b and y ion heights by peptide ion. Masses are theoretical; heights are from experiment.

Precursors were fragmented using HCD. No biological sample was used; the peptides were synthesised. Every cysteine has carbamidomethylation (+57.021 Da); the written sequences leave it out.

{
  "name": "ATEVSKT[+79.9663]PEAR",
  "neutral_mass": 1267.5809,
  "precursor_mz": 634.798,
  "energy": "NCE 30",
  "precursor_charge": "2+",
  "mz_values": [173.092, 175.119, 246.156, 302.135, 391.184, 401.203, 434.700, 472.251, 484.234, 488.235, 548.755, 599.279, 616.330, 653.265, 781.360, 797.344, 868.392, 967.461, 1023.439, 1096.503],
  "intensity_values": [14, 13, 49, 41, 6, 19, 15, 100, 26, 12, 26, 29, 16, 10, 12, 14, 75, 23, 8, 8],
  "ion": ["b2", "y1", "y2", "b3", "y6^2", "b4", "y7^2", "y4", "y8^2", "b5", "y9^2", "y10^2", "b6", "y5", "y6", "b7", "y7", "y8", "b9", "y9"]
}

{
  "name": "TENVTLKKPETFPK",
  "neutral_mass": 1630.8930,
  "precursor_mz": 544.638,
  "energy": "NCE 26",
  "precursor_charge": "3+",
  "mz_values": [147.113, 231.098, 244.166, 359.692, 423.740, 492.282, 544.329, 701.409, 718.377, 765.930, 786.436, 846.472],
  "intensity_values": [2, 46, 7, 2, 1, 2, 9, 100, 9, 9, 1, 4],
  "ion": ["y1", "b2", "y2", "y6^2", "y7^2", "y4", "y9^2", "y12^2", "y6", "y13^2", "b7", "y7"]
}

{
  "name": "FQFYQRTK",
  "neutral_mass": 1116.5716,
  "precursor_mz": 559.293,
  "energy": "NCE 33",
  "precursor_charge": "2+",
  "mz_values": [147.113, 248.160, 276.134, 348.195, 404.262, 421.730, 423.203, 485.759, 532.320, 695.383, 842.452, 870.426, 970.510],
  "intensity_values": [4, 1, 37, 2, 6, 5, 4, 6, 15, 38, 100, 1, 8],
  "ion": ["y1", "y2", "b2", "y5^2", "y3", "y6^2", "b3", "y7^2", "y4", "y5", "y6", "b6", "y7"]
}